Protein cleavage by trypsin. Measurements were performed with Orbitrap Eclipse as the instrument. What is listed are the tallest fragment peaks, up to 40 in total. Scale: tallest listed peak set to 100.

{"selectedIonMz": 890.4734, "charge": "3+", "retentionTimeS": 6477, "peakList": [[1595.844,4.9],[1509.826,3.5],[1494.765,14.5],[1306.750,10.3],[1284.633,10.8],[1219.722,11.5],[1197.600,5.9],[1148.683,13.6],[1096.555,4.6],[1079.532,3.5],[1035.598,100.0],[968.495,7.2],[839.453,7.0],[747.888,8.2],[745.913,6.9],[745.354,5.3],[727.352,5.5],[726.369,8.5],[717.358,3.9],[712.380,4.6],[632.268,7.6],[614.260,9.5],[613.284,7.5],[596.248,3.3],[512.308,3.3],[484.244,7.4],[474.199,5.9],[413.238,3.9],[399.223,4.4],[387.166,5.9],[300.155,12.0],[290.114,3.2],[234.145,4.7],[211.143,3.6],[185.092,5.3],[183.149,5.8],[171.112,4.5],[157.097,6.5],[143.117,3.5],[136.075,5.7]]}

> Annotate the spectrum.
mz,ion
234.145,y2
484.244,y4
613.284,y5
726.369,y6
839.453,y7
968.495,y8
1096.555,y9
1197.600,y10
1284.633,y11
1494.765,y13
747.888,y13++
171.112,b2
300.155,b3
399.223,b4
512.308,b5
143.117,a2
413.238,int(AEVL)
136.075,imm. Y

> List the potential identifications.
VAEVLATGLGYTPLSTQELLESYSK (99%)

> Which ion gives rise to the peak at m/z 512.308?
Peak at m/z 512.308, assigned b5: the first 5 residues (VAEVL), charge 1+.